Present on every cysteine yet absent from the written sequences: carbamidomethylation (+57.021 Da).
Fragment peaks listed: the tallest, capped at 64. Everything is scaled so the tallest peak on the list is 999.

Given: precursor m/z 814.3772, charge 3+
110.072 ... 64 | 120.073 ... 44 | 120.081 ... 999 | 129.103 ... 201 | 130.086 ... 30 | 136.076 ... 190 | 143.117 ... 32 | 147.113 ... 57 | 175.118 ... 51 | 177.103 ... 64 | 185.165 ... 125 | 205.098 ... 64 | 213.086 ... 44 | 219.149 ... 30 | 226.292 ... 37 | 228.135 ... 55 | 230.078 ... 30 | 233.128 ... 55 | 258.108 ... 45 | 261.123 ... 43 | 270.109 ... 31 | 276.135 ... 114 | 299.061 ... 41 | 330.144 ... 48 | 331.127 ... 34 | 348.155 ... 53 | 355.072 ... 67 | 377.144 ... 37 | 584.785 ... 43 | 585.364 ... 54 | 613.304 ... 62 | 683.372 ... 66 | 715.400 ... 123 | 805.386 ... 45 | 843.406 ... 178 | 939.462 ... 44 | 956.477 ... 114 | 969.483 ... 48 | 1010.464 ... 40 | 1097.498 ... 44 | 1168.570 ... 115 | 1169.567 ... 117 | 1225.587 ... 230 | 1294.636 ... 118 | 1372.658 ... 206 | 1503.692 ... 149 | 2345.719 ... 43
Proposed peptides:
* FGGDTPYSIMFGPDICGYSTKK [good, 90%]
Modifications: only the fixed ones
Error: +0.8 ppm
Backbone bonds with an ion: 10 of 21
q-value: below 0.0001
Organism: Solanum lycopersicum
Observed mass: 2440.110 Da
Order not shown by the fragments: F1-G2, G3-D4, T5-I9, P13-D14, G17-K21
Peaks accounted for: 147.113 = y1; 683.372 = y6; 843.406 = y7; 956.477 = y8; 1168.570 = y10; 584.785 = y10(2+); 1225.587 = y11; 613.304 = y11(2+); 1372.658 = y12; 1503.692 = y13; 205.098 = b2; 377.144 = b4; 129.103 = y1-H2O; 130.086 = y1-NH3; 939.462 = y8-NH3; 177.103 = a2; 213.086 = int. PD; 230.078 = int. GGD; 233.128 = int. PY-CO; 261.123 = int. PY; 270.109 = int. GPD; 330.144 = int. PYS-H2O; 331.127 = int. GGDT; 348.155 = int. PYS; 120.081 = imm F; 136.076 = imm Y; 1169.567 = y10 13C

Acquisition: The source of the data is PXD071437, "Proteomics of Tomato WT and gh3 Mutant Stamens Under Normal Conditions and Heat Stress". Species sampled: Solanum lycopersicum. The sample: strain: Micro-Tom; material: stamens from 10 mm floral buds. For digestion, trypsin was used. Instrument = Q Exactive.